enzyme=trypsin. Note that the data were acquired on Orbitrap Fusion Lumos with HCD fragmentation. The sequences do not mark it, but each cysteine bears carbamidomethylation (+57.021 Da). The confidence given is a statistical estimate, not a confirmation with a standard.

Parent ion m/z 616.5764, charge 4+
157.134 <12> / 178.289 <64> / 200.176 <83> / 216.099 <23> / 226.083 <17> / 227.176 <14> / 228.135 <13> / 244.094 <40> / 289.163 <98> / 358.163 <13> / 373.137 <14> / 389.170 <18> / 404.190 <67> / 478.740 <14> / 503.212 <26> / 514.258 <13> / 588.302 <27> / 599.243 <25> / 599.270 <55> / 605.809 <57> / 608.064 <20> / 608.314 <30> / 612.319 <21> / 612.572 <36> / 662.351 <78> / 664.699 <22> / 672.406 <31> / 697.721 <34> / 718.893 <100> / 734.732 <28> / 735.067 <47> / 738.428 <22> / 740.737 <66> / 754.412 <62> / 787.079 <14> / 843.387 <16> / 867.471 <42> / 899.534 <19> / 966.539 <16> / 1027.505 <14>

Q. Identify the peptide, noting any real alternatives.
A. NEEVKENLALLDEVEQAAHALK [99%]

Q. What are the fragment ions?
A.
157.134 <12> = ? / 178.289 <64> = ? / 200.176 <83> = ? / 216.099 <23> = a2 / 226.083 <17> = b2-H2O / 227.176 <14> = int(LL) / 228.135 <13> = int(NL) / 244.094 <40> = b2 / 289.163 <98> = ? / 358.163 <13> = int(EEV) / 373.137 <14> = b3 / 389.170 <18> = ? / 404.190 <67> = ? / 478.740 <14> = b8++ / 503.212 <26> = ? / 514.258 <13> = b9++ / 588.302 <27> = ? / 599.243 <25> = ? / 599.270 <55> = ? / 605.809 <57> = y11++ / 608.064 <20> = ? / 608.314 <30> = ? / 612.319 <21> = prec-NH3++++ / 612.572 <36> = prec-NH3++++ isotope / 662.351 <78> = y12++ / 664.699 <22> = y18+++ / 672.406 <31> = ? / 697.721 <34> = y19+++ / 718.893 <100> = y13++ / 734.732 <28> = ? / 735.067 <47> = ? / 738.428 <22> = y7 / 740.737 <66> = y20+++ / 754.412 <62> = y14++ / 787.079 <14> = ? / 843.387 <16> = b7 / 867.471 <42> = y8 / 899.534 <19> = ? / 966.539 <16> = y9 / 1027.505 <14> = b9

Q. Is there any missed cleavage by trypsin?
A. missed=1; after K5.

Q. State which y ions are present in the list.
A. y7, y8, y9, y11, y12, y13, y14, y18, y19 and y20.

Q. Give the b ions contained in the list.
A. b2, b3, b7, b8 and b9.